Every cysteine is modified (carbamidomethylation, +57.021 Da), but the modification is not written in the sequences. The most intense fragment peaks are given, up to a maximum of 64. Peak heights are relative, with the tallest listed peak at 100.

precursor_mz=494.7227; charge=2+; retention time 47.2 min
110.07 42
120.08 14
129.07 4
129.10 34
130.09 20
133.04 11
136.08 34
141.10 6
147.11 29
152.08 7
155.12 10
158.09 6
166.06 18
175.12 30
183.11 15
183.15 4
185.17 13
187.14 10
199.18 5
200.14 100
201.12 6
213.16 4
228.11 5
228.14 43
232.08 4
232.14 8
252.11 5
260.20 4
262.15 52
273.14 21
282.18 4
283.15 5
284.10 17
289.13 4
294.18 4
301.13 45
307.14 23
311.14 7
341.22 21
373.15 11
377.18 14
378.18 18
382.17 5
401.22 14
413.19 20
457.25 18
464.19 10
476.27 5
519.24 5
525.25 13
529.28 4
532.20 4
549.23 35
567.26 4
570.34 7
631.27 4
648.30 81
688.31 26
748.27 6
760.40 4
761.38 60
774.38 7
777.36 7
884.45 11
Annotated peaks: 147.11: y1; 307.14: y2; 378.18: y3; 525.25: y4; 688.31: y5; 413.19: y6(2+); 301.13: b2; 464.19: b3; 129.10: y1-18; 130.09: y1-17; 289.13: y2-18; 273.14: a2; 519.24: internal HYFA; 110.07: imm. H; 120.08: imm. F; 133.04: imm. C(cam); 136.08: imm. Y
Sequence: YHYFACK 99%
Chemical formula: C47H61N11O11S; Explained intensity: 34%; Cleavages seen: 6 of 6; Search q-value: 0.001; Measured neutral mass: 987.431 Da; Peptide ends: one end was not made by the enzyme; Residues the ladder does not order: none

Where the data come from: Species: Bombyx mori. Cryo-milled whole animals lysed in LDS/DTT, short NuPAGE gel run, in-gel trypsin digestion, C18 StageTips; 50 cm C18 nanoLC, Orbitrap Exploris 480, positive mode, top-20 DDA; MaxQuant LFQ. Experimental condition: material: whole animal; time: pupa, day 3 post-pupation; stage: pupa. Protease: trypsin. Spectra were recorded on Orbitrap Exploris 480 using HCD fragmentation.